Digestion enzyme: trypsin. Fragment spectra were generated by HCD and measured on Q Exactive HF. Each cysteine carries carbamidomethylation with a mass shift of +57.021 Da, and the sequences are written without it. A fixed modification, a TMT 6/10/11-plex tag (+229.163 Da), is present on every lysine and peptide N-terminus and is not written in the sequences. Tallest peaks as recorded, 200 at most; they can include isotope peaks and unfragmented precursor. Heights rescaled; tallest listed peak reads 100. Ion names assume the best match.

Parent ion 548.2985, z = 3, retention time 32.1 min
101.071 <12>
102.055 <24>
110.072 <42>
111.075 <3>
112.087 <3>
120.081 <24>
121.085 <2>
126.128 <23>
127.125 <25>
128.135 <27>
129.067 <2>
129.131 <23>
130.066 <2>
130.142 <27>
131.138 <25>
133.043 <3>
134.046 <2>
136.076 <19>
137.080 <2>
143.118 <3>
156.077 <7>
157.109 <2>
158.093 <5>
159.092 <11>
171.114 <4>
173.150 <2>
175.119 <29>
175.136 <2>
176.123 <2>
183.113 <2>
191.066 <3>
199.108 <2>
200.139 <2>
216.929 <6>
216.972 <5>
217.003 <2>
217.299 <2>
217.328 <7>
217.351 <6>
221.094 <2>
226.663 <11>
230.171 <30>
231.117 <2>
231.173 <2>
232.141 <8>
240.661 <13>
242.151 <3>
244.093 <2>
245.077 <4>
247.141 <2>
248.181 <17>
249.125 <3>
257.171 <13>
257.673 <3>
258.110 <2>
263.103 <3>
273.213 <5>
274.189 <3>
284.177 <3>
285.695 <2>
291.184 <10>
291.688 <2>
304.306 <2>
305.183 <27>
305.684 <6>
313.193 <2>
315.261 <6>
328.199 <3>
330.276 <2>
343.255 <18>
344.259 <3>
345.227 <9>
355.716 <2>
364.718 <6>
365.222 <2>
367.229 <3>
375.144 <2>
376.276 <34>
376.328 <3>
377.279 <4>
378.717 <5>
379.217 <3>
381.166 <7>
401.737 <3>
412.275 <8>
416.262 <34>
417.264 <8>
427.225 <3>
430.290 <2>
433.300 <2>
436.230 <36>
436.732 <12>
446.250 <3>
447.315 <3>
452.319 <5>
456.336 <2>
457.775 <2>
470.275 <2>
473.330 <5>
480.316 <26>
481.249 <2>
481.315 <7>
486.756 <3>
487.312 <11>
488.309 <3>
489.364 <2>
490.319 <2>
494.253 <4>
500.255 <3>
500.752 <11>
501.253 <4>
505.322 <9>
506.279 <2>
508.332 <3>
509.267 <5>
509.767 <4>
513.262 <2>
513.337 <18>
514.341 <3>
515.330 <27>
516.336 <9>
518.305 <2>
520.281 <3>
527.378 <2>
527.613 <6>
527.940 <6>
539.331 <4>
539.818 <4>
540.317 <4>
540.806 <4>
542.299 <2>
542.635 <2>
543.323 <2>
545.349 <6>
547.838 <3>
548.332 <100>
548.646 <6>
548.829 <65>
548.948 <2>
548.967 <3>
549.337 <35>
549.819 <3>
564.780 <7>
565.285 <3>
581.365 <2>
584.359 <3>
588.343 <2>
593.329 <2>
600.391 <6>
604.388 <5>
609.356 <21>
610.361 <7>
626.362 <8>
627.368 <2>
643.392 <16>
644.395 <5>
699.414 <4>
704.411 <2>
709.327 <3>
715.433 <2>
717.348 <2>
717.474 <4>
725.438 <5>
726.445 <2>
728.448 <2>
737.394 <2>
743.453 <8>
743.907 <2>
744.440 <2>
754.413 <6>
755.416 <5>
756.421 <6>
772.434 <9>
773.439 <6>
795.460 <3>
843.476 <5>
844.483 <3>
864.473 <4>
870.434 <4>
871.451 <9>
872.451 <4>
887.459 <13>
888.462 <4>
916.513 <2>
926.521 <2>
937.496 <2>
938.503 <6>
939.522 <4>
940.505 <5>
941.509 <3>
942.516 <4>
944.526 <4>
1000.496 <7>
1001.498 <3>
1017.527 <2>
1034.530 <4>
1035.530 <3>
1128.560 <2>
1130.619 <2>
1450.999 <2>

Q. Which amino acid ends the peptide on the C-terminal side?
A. Arginine (R).

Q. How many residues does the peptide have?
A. Residue count: 12.

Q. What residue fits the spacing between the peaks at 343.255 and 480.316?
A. The interval measures 137.061 and matches histidine (H), residue mass 137.059.

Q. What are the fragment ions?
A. 175.119 y1 +R; 274.189 y2 +V; 345.227 y3 +A; 416.262 y4 +A; 515.330 y5 +V; 643.392 y6 +Q; 772.434 y7 +E; 887.459 y8 +D; 1034.530 y9 +F; 343.255 b1 +L; 480.316 b2 +H; 240.661 b2^2; 609.356 b3 +E; 305.183 b3^2; 756.421 b4 +F; 378.717 b4^2; 871.451 b5 +D; 436.230 b5^2; 1000.496 b6 +E; 500.752 b6^2; 1128.560 b7 +Q; 564.780 b7^2; 157.109 y1-18; 158.093 y1-17; 328.199 y3-17; 626.362 y6-17; 870.434 y8-17; 427.225 b5-18^2; 315.261 a1; 452.319 a2; 581.365 a3; 542.299 prec-18^3; 143.118 int(VA-28); 171.114 int(VA); 242.151 int(VAA); 245.077 int(DE); 258.110 int(EQ); 263.103 int(FD); 101.071 imm(Q); 102.055 imm(E); 110.072 imm(H); 112.087 imm(R-17); 120.081 imm(F); 230.171 whole tag; 126.128 reporter ion; 127.125 reporter ion; 128.135 reporter ion; 129.131 reporter ion; 130.142 reporter ion; 131.138 reporter ion; 111.075 imm(H) iso1; 121.085 imm(F) iso1; 176.123 y1 iso1; 231.173 whole tag iso1; 305.684 b3^2 iso1; 344.259 b1 iso1; 379.217 b4^2 iso1; 417.264 y4 iso1; 436.732 b5^2 iso1; 481.315 b2 iso1; 501.253 b6^2 iso1; 516.336 y5 iso1; 542.635 prec-18^3 iso1; 565.285 b7^2 iso1; 610.361 b3 iso1; 627.368 y6-17 iso1; 644.395 y6 iso1; 773.439 y7 iso1; 872.451 b5 iso1; 888.462 y8 iso1; 1001.498 b6 iso1; 1035.530 y9 iso1

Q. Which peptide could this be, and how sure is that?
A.
- LHEFDEQVAAVR, probability 99%
Further peaks fit a co-eluting peptide: TGVIQDTWHK/3 at m/z 548.32, with 376.276 y1; 487.312 b3; 513.337 y2; 600.391 b4; 699.414 y3; 728.448 b5; 843.476 b6; 944.526 b7